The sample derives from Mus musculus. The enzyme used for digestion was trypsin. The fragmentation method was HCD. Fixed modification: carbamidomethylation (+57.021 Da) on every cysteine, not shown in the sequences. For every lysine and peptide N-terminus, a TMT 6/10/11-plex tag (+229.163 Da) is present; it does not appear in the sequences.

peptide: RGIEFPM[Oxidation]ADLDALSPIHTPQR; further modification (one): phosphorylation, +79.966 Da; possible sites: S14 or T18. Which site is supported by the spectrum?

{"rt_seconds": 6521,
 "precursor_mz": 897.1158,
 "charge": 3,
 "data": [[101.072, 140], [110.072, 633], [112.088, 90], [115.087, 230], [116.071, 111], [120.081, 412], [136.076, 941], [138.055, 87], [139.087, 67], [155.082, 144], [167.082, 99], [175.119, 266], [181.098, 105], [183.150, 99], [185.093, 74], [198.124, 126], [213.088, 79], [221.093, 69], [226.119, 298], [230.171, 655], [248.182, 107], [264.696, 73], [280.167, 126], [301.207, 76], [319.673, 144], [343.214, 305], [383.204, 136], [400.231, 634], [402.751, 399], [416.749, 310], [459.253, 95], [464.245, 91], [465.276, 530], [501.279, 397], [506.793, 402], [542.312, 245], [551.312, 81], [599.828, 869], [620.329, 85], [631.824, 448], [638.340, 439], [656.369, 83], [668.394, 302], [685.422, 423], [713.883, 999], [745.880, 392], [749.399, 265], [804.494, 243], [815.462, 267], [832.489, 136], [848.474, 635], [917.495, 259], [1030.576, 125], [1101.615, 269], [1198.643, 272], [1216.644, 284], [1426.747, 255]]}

The location is S14: RGIEFPM[Oxidation]ADLDALS[Phospho]PIHTPQR. With the modification on S14 there is a fit to y4 at 501.279, y5 at 638.340 and y7 at 848.474; with it on T18 there is not.

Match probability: 99%
Interpreted peaks:
imm. Q: 101.072
imm. H: 110.072
imm. R-17: 112.088
imm. F: 120.081
y1: 175.119
internal-PQ-28: 198.124
internal-PQ: 226.119
cleaved tag: 230.171
y5^2: 319.673
b4^2: 343.214
y3-17: 383.204
y3: 400.231
b5^2: 416.749
y8-98^2: 459.253
b6^2: 465.276
y4: 501.279
y10-98^2: 551.312
y5-18: 620.329
b9^2: 631.824
y5: 638.340
b4-17: 668.394
b4: 685.422
b11^2: 745.880
a5: 804.494
b5-17: 815.462
b5: 832.489
y7: 848.474
y8-98: 917.495
y9-98: 1030.576
y10-98: 1101.615
b9-64: 1198.643
y11-98: 1216.644